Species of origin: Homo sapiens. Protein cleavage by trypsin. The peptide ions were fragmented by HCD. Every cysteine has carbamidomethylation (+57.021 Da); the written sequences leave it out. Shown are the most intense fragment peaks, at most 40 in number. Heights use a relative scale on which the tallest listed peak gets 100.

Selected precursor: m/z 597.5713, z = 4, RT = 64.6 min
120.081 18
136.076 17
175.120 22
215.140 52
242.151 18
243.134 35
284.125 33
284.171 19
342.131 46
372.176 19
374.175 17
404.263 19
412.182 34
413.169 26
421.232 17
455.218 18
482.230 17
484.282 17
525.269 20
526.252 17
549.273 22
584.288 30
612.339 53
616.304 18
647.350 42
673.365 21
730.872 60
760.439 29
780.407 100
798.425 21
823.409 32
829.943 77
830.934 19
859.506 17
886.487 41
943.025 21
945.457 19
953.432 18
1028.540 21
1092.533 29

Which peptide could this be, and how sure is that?
LEEMLIVVDENDKVIGADTKR, high, 99%

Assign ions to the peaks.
[(175.120, "y_1 +R"), (404.263, "y_3 +TK"), (647.350, "y_6 +GAD"), (760.439, "y_7 +I"), (859.506, "y_8 +V"), (673.365, "y_12++"), (730.872, "y_13++ +D"), (780.407, "y_14++ +V"), (829.943, "y_15++ +V"), (886.487, "y_16++ +I"), (943.025, "y_17++ +L"), (243.134, "b_2 +LE"), (372.176, "b_3 +E"), (616.304, "b_5 +ML"), (215.140, "a_2"), (242.151, "internal-IGA"), (374.175, "internal-EML")]

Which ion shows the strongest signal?
The signal at m/z 780.407 is annotated y_14++: the last 14 residues (VDENDKVIGADTKR), charge 2+.

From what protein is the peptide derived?
Isopentenyl-diphosphate delta-isomerase 2 (IDI2, Q9BXS1), residues 17 to 37.